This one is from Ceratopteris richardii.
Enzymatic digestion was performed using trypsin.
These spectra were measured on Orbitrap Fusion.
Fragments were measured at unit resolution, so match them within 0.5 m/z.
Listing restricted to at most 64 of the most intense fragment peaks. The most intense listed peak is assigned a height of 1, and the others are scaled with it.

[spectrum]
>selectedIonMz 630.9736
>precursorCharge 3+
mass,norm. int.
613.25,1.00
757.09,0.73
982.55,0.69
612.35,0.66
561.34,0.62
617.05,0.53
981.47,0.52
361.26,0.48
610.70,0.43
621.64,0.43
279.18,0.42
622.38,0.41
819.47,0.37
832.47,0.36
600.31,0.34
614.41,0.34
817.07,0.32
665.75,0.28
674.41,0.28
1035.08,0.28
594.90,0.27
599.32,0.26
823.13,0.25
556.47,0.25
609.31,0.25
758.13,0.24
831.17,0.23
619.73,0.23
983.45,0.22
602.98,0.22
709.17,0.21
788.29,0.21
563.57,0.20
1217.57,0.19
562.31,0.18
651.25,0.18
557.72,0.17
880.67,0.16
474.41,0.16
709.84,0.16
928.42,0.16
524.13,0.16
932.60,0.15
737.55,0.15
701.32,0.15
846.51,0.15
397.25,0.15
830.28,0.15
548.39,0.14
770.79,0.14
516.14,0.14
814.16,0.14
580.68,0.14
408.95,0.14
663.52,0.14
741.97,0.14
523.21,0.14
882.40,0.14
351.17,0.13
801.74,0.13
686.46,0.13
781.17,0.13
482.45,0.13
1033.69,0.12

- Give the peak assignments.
  y3 +ADR 361.26, y4 +L 474.41, y5 +S 561.34, y6 +L 674.41, y8 +SA 832.47, y9++ +M 482.45, y15++ 823.13, b4 523.21, b5 +Y 686.46, b8 +GQG 928.42, b11 +MSA 1217.57, b11++ 609.31, b12++ +L 665.75, b15++ +SLA 801.74, b11-H2O++ 600.31, b14-H2O++ 757.09, y5 13C 562.31

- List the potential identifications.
  FVEFYGQGMSALSLADR [99%]